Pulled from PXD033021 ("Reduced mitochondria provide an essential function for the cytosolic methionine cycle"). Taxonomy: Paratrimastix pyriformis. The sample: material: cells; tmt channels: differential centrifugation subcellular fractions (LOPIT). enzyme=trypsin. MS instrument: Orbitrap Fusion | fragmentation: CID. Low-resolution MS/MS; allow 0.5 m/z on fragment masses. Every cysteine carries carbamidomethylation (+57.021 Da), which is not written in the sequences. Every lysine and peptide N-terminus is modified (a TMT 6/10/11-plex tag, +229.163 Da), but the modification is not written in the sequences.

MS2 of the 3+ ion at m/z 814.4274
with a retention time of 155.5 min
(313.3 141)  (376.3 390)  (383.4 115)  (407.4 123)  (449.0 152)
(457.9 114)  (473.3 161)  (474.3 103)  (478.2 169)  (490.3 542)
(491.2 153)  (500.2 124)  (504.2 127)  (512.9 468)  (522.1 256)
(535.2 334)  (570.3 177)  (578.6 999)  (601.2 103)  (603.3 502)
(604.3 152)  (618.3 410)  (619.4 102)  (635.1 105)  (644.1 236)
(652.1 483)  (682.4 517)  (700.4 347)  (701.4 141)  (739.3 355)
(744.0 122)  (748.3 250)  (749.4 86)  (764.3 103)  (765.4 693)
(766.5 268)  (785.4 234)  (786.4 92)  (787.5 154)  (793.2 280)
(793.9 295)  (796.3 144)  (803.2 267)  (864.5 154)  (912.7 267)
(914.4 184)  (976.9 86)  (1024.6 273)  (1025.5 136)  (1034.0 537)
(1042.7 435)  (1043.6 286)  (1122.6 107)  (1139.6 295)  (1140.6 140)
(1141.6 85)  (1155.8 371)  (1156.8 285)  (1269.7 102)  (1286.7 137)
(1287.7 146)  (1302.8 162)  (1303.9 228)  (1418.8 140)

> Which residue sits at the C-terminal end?
Lysine (K)

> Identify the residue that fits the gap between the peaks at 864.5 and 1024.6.
With a residue mass of 160.0, cysteine (C) with carbamidomethylation matches the gap of 160.1.

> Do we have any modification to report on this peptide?
Yes, record oxidation on M13.

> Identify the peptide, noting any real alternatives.
IMEPITQIFDCVM(+15.99)QNK
Probability correct: 99%
Competing matches: none found

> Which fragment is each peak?
376.3 y1
383.4 y4++
473.3 y2-NH3
490.3 y2
491.2 y2 isotope
512.9 y6++
570.3 y7++
578.6 b8++
603.3 b3
604.3 b3 isotope
618.3 y3
619.4 y3 isotope
644.1 y8++
652.1 b9++
682.4 b4-H2O
700.4 b4 or y9++
764.3 y10++
765.4 y4
766.5 y4 isotope
864.5 y5
912.7 b13++
914.4 b6
1024.6 y6
1034.0 b15++
1042.7 b7
1043.6 b7 isotope
1139.6 y7
1140.6 y7 isotope
1155.8 b8
1156.8 b8 isotope
1286.7 y8
1302.8 b9

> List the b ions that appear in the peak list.
b3, b6, b7, b8, b9, b13 and b15.

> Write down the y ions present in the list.
y1, y2, y3, y4, y5, y6, y7, y8 and y10.